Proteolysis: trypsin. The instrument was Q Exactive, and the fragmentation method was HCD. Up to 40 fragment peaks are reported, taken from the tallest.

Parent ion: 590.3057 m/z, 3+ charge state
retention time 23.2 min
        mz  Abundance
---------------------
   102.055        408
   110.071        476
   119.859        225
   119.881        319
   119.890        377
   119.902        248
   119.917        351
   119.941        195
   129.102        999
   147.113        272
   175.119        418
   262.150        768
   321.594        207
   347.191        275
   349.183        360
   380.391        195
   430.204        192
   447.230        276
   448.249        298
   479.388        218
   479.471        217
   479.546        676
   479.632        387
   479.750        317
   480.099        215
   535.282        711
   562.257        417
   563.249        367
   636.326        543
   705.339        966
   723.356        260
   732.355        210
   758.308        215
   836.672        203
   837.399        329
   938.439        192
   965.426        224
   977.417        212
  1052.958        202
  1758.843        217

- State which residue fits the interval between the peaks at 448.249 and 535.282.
  Measured gap 87.033 versus residue mass 87.032: a match to serine (S).

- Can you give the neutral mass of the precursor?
  The neutral mass is 1767.895 Da, from (m/z − 1.00728) × 3.

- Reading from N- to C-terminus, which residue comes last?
  Arginine (R)

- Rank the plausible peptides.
  KVLGSSTSATNSTSVSSR (99%)

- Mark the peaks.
  175.119 is y1 | 262.150 is y2 | 349.183 is y3 | 448.249 is y4 | 535.282 is y5 | 636.326 is y6 | 723.356 is y7 | 837.399 is y8 | 938.439 is y9 | 705.339 is y7-H2O

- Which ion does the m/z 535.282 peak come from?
  m/z 535.282 corresponds to y5, i.e. the last 5 residues (SVSSR), charge 1+.

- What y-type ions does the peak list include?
  y1, y2, y3, y4, y5, y6, y7, y8 and y9.